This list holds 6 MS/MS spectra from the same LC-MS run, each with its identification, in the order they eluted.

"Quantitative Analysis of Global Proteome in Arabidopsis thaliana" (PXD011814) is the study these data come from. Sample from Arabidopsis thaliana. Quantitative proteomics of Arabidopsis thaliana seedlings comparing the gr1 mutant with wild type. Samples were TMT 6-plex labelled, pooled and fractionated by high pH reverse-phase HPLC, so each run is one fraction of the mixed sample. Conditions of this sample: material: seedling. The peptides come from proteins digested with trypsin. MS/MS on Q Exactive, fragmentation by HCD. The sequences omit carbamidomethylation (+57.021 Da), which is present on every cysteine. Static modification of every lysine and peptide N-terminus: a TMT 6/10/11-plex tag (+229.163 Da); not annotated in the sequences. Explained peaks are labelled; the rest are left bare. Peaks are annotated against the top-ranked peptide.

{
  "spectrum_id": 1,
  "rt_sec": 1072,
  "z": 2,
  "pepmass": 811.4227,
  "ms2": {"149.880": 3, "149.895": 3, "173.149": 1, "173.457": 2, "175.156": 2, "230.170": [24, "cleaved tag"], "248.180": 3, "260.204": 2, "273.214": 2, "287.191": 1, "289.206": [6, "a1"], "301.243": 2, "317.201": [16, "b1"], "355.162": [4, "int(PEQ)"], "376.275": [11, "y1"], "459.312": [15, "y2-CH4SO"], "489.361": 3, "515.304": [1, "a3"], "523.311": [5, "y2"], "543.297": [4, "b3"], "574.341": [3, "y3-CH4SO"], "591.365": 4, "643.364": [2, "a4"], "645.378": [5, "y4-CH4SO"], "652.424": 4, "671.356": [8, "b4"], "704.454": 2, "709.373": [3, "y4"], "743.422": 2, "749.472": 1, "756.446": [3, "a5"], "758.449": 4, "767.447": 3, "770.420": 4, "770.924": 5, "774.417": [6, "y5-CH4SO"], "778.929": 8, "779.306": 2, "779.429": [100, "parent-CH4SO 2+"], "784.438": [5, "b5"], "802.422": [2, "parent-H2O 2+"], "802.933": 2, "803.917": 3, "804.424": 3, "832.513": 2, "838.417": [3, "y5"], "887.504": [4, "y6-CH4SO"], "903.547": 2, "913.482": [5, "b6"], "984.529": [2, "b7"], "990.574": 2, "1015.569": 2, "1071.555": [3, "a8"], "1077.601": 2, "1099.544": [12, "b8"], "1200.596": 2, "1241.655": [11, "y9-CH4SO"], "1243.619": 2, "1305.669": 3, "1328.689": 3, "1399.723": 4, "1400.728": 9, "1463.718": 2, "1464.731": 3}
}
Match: SPEQIEADM[Oxidation]K
Estimated confidence: probable
Precursor error: -7.8 ppm
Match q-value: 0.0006
Taxon: Arabidopsis thaliana

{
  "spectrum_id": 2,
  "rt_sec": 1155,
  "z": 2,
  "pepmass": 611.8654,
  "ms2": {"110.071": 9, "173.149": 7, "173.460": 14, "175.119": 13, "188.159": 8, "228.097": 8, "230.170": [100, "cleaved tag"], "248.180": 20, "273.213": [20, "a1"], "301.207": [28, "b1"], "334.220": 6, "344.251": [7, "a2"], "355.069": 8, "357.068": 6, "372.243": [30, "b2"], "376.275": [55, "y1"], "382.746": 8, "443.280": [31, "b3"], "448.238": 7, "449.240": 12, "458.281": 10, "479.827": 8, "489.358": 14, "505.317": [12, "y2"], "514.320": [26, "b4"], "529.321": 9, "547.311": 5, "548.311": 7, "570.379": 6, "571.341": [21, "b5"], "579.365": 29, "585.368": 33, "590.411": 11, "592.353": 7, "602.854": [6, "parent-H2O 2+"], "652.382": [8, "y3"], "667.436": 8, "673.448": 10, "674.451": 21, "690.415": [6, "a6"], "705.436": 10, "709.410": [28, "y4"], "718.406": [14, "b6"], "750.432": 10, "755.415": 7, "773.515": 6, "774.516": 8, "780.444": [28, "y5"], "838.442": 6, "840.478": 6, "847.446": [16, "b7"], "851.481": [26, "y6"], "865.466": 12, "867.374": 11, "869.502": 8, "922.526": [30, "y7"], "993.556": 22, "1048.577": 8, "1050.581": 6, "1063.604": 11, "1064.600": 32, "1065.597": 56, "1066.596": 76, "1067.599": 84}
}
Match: AAAAGFEK
Estimated confidence: secure
Precursor error: +3.2 ppm
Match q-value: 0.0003
Taxon: Arabidopsis thaliana

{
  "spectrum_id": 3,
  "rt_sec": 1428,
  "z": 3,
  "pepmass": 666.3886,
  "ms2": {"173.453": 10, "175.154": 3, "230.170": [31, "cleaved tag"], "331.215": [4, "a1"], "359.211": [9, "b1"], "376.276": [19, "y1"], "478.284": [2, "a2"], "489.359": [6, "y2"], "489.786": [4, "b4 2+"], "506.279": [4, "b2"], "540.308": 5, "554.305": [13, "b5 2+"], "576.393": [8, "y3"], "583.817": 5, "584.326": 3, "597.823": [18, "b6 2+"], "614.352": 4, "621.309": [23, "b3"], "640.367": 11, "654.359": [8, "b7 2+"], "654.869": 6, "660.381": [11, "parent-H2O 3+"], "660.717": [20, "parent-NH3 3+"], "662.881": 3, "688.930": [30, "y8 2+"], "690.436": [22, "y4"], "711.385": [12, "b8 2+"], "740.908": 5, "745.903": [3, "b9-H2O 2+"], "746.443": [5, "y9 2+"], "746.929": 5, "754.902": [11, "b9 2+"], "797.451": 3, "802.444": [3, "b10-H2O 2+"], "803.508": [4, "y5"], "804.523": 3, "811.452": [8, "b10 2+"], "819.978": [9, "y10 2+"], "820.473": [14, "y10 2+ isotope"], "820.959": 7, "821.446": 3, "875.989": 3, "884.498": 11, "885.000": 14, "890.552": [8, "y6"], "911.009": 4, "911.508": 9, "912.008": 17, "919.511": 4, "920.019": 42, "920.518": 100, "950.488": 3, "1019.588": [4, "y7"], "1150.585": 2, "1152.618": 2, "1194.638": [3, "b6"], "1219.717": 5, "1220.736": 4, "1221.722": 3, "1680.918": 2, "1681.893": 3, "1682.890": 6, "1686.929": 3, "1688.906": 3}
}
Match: EFDKESINSLK
Estimated confidence: secure
Precursor error: -0.5 ppm
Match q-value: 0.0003
Taxon: Arabidopsis thaliana

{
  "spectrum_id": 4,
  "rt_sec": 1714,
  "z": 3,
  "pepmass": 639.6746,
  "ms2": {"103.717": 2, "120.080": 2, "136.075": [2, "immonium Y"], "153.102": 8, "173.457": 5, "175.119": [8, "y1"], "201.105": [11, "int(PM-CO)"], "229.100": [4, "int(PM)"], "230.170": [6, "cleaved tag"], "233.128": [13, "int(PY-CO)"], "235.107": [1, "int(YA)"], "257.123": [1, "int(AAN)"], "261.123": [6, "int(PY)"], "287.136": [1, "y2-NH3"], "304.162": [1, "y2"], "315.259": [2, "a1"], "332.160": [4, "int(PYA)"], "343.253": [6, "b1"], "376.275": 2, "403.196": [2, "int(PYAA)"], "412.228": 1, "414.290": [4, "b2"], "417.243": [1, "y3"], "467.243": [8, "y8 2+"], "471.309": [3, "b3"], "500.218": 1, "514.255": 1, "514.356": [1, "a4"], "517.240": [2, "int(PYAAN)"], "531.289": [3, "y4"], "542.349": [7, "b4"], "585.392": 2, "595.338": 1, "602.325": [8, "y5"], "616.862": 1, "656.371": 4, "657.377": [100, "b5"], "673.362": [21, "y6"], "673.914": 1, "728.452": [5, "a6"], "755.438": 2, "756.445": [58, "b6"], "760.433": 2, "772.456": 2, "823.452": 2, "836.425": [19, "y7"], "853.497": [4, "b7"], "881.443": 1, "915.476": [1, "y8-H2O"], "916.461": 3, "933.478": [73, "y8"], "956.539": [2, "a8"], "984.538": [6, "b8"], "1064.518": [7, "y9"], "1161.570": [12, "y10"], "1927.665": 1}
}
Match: IAGADVPMPYAANLER
Estimated confidence: secure
Precursor error: -0.5 ppm
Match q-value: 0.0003

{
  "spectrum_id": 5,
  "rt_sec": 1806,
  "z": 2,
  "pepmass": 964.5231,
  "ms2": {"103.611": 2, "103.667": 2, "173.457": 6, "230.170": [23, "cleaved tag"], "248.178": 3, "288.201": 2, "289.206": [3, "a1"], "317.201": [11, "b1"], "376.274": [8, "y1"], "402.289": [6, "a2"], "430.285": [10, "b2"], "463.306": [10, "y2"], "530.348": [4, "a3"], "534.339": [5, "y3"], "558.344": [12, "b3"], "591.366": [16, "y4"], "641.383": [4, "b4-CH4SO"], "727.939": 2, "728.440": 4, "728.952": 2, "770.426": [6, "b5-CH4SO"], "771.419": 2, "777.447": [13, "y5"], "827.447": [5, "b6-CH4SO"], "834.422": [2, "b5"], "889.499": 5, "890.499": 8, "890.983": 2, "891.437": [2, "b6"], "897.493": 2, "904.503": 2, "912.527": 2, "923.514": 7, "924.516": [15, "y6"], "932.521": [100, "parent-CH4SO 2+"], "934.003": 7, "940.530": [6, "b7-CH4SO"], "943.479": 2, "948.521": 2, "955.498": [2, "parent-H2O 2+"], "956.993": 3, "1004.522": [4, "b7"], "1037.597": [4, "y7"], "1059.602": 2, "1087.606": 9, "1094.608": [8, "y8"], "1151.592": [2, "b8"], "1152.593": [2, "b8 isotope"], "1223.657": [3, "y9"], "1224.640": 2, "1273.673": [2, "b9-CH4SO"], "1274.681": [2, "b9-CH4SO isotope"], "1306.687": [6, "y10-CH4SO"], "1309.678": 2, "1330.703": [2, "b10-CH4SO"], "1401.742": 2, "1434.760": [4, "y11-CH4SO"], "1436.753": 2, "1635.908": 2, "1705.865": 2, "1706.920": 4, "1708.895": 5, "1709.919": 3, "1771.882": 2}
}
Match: SIQM[Oxidation]EGLFWGASK
Estimated confidence: secure
Precursor error: +1.9 ppm
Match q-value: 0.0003

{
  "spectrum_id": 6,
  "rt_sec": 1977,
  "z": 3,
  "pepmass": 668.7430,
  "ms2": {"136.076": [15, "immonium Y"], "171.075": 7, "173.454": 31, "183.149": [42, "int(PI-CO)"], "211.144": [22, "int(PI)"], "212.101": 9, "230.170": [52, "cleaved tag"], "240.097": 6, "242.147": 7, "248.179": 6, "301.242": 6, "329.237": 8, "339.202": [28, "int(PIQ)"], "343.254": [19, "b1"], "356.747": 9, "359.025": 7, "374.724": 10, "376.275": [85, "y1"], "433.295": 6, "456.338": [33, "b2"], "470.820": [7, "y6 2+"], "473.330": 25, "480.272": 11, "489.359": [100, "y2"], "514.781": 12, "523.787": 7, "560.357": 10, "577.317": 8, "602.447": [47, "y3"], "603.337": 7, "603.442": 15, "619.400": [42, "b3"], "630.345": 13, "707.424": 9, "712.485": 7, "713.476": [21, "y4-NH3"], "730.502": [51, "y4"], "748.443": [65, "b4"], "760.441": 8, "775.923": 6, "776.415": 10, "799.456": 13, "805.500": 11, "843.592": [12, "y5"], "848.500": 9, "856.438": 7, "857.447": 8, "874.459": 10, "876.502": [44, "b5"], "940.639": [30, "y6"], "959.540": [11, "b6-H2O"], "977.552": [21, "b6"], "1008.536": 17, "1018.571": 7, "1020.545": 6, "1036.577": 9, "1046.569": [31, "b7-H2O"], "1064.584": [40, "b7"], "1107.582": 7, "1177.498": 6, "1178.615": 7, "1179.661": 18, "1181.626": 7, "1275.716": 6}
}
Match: ILYEQTSPIQILK
Estimated confidence: secure
Precursor error: -0.0 ppm
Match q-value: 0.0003